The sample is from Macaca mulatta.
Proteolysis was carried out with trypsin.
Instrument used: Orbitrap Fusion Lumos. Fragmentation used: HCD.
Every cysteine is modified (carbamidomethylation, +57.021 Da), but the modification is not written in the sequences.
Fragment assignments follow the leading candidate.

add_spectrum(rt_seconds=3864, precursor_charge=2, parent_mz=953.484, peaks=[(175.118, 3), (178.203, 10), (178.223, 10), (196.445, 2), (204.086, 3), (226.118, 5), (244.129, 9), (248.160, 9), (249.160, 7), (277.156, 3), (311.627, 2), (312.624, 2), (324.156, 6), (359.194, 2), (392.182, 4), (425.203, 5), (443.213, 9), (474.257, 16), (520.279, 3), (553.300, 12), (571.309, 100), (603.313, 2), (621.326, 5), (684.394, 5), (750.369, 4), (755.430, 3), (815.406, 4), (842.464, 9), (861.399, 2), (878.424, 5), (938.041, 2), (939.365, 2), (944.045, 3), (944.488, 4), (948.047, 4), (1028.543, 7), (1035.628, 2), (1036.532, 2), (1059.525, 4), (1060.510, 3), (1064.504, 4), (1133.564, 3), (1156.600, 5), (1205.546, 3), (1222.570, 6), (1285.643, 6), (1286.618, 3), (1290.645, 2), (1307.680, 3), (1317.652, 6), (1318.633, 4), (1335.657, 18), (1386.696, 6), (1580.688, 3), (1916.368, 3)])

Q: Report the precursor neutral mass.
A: 1904.953 Da, which is the difference m/z − 1.00728 multiplied by 2.

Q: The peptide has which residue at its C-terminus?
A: Lysine, K.

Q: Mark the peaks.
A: internal-DK at 244.129 | y2 at 248.160 | a2 at 249.160 | b2 at 277.156 | internal-PPE at 324.156 | y3-H2O at 359.194 | b3 at 392.182 | internal-PPET at 425.203 | y4 at 474.257 | b4 at 520.279 | y5-H2O at 553.300 | y5 at 571.309 | b5-H2O at 603.313 | b5 at 621.326 | y6 at 684.394 | b6 at 750.369 | y7 at 755.430 | y14²⁺ at 815.406 | y8 at 842.464 | b7-NH3 at 861.399 | b7 at 878.424 | precursor-H2O²⁺ at 944.488 | y9 at 1028.543 | b8 at 1064.504 | y10 at 1156.600 | b10-NH3 at 1205.546 | b10 at 1222.570 | y11 at 1285.643 | b11-H2O at 1317.652 | b11-NH3 at 1318.633 | b11 at 1335.657 | y12 at 1386.696

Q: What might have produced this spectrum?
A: YLDKTEQWSALPPETK (99%)

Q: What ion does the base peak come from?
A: The ion y5 accounts for m/z 571.309: the last 5 residues (PPETK), charge 1+.

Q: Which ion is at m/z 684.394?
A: What appears at m/z 684.394 is y6, namely the last 6 residues (LPPETK), charge 1+.